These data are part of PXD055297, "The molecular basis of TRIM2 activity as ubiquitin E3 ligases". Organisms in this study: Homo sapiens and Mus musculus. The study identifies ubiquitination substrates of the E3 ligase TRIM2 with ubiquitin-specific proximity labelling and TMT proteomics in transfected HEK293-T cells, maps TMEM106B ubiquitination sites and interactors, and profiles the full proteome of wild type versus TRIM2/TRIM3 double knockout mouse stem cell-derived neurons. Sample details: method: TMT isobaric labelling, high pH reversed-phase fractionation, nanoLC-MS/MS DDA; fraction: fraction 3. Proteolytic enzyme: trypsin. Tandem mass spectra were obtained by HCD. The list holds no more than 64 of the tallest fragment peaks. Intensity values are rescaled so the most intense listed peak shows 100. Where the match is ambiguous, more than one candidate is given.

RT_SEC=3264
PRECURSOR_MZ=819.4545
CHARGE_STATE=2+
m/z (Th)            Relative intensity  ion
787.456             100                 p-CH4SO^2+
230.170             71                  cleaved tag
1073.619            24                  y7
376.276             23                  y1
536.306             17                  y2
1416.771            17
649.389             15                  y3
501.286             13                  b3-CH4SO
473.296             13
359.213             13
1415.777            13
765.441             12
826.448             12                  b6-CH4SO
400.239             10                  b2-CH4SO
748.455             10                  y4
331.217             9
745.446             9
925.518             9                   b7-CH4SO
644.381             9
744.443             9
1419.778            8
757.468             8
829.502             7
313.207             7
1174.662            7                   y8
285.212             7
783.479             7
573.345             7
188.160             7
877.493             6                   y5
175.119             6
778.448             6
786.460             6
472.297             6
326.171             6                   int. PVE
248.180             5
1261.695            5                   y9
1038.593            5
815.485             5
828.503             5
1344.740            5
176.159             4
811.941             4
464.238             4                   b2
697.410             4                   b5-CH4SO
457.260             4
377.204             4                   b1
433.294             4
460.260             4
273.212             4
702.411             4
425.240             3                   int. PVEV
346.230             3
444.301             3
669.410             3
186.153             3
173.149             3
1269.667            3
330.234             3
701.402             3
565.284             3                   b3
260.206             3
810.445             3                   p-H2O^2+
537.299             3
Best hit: (+229.16)-M(+15.99)STPVEVLC(+57.02)K(+229.16)
Estimated probability: 99%
PTMs: a TMT 6/10/11-plex tag on the N-terminus, oxidation on M1, carbamidomethylation on C9 and a TMT 6/10/11-plex tag on K10
Chemical formula: C65[13C]8H126N14[15N]2O21S2
Precursor error: +0.6 ppm
Explained intensity: 57%
Bonds covered: 8 of 9
Observed mass: 1636.894 Da
Order taken from the database: P4-V5